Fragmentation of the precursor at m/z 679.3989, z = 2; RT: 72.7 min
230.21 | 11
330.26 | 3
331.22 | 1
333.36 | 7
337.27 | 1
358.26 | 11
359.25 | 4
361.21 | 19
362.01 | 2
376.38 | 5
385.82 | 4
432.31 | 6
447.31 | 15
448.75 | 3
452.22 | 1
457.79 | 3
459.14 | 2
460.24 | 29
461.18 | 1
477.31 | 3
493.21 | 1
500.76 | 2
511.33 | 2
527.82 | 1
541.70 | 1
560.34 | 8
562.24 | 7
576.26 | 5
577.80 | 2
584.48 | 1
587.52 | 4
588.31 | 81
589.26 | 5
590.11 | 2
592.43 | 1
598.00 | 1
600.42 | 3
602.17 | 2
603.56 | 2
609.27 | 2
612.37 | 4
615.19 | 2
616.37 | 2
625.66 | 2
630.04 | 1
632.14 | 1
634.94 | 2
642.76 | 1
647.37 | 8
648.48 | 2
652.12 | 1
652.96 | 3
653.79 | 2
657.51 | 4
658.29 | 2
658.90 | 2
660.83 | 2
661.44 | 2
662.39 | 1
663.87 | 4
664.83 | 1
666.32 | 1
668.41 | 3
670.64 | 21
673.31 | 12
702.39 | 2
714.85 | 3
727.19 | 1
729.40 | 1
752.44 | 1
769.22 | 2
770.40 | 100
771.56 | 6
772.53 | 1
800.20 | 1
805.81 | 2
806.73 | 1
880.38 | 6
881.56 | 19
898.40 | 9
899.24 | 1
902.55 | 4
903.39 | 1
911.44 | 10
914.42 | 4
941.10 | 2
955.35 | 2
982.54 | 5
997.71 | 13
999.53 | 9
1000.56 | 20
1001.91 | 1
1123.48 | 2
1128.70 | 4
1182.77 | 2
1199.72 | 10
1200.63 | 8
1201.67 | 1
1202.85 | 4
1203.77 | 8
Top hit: [+229.1629]-MVQPPEAK[+229.1629] (almost certain, 99%)
PTMs: a TMT 6/10/11-plex tag on the N-terminus and a TMT 6/10/11-plex tag on K8
Monoisotopic mass: 1356.7841 Da
Intensity explained: 61%
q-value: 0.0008
Source protein: NAD(P) transhydrogenase, mitochondrial (PAPYR_8461, B0F474)
Species: Paratrimastix pyriformis
Measured neutral mass: 1356.783 Da
Identified fragments: y5 (770.40), b3 (588.31), b2 (460.24), p-H2O^2 (670.64), b1 (361.21), y2 (447.31), y7 (997.71), y4 (673.31), y1-H2O (358.26), b6 (911.44), y6 (898.40), a3 (560.34), a2 (432.31), y5 13C (771.56), y6-H2O (880.38), y1 (376.38), y3 (576.26), b3 13C (589.26), b7 (982.54), y5^2 (385.82), b4-NH3 (668.41), b2 13C (461.18), y6 13C (899.24)

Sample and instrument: Source species: Paratrimastix pyriformis. Sample details: material: cells; tmt channels: differential centrifugation subcellular fractions (LOPIT). The digestion used trypsin. Instrument: Orbitrap Fusion; fragmentation: CID. Fragment masses are of low resolution, good to about 0.5 m/z.